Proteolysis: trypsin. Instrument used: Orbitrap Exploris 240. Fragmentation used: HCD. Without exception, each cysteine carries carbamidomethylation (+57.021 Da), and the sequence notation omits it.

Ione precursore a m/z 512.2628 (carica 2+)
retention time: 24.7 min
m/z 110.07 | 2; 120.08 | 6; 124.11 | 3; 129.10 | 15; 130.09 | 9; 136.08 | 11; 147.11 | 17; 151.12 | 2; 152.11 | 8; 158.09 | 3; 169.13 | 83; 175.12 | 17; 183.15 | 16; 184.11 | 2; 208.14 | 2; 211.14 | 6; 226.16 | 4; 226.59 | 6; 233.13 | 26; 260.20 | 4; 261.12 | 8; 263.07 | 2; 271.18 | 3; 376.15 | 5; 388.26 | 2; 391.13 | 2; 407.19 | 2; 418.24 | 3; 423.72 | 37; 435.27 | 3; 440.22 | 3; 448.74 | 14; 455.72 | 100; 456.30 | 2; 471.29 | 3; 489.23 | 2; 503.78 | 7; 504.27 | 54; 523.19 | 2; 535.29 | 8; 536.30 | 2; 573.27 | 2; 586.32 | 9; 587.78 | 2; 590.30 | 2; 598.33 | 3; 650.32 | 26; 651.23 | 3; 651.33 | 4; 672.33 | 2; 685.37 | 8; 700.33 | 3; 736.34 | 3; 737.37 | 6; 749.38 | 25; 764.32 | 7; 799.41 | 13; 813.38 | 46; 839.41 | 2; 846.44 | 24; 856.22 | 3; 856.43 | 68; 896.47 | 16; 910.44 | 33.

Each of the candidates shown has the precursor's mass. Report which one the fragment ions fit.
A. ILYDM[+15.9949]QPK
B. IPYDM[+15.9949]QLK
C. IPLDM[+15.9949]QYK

B

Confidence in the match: firm
Fragment ions: 129.10 (y1-H2O) | 130.09 (y1-NH3) | 136.08 (Imm-Y) | 147.11 (y1) | 183.15 (a2) | 211.14 (b2) | 260.20 (y2) | 376.15 (int(PYD)) | 388.26 (y3) | 407.19 (y6^2+) | 423.72 (y7-CH4SO^2+) | 455.72 (y7^2+) | 471.29 (y4-CH4SO) | 489.23 (b4) | 523.19 (int(PYDM[+15.9949])) | 535.29 (y4) | 586.32 (y5-CH4SO) | 650.32 (y5) | 700.33 (b6-CH4SO) | 736.34 (a6) | 749.38 (y6-CH4SO) | 764.32 (b6) | 813.38 (y6) | 846.44 (y7-CH4SO) | 910.44 (y7)